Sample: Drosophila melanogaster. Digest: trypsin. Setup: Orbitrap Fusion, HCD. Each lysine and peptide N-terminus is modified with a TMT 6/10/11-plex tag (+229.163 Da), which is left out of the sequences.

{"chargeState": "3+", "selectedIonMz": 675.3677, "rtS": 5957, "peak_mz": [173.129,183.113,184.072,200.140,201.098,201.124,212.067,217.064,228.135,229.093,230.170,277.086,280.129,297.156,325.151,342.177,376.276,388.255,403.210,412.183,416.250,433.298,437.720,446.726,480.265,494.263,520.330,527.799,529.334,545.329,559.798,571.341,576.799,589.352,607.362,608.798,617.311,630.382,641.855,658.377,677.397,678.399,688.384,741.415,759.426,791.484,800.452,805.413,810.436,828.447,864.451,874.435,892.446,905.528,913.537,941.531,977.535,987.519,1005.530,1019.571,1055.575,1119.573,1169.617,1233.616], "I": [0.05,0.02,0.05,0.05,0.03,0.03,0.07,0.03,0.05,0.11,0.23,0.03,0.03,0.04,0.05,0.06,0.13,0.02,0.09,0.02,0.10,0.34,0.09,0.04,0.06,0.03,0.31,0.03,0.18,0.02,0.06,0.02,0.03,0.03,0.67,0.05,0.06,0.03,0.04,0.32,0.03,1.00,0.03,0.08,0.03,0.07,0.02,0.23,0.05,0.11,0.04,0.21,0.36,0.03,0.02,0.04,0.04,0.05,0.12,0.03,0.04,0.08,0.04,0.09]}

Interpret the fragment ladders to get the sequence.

The precursor's neutral mass is 2023.081 Da, given m/z 675.3677 and charge 3+.

y ladder (C-terminus first), start = water + proton (19.018):
y1 376.276: +357.258 = K(+229.16)
y2 433.298: +57.022 = G
y3 520.330: +87.032 = S
y4 607.362: +87.032 = S
y5 678.399: +71.037 = A
y6 791.484: +113.085 = L/I
y7 905.528: +114.044 = N
y8 1019.571: +114.043 = N
Last y ion to whole peptide (MH+): 1004.52 = an unread stretch

Here is the b series, read from the N-terminus and starting from a proton (1.007):
b1 416.250: +415.243 = W with the terminal +229.16
b2 529.334: +113.084 = L/I
b3 658.377: +129.043 = E
b4 805.413: +147.036 = M(+15.99)
b5 892.446: +87.033 = S
b6 1005.530: +113.084 = L/I
b7 1119.573: +114.043 = N
b8 1233.616: +114.043 = N

Peptide match WLEM[+15.9949]SINNIASSGK; calc. mass 2023.081 Da. The mass differences alone cannot distinguish L from I.

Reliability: 99%
Peaks accounted for:
internal-SI-28	173.13
internal-SI-18	183.11
internal-IN-28	200.14
internal-NN-28	201.10
internal-SI	201.12
internal-IN	228.14
internal-NN	229.09
cleaved tag	230.17
internal-EM[+15.9949]	277.09
internal-INN	342.18
y_1	376.28
a_1	388.26
b_1	416.25
y_2	433.30
y_3	520.33
b_2	529.33
y_4-18	589.35
y_4	607.36
a_3	630.38
b_3	658.38
y_5	678.40
b_4-64	741.42
y_6	791.48
b_4	805.41
b_5-64	828.45
a_5	864.45
b_5-18	874.44
b_5	892.45
y_7	905.53
b_6-64	941.53
a_6	977.54
b_6-18	987.52
b_6	1005.53
y_8	1019.57
b_7-64	1055.58
b_7	1119.57
b_8-64	1169.62
b_8	1233.62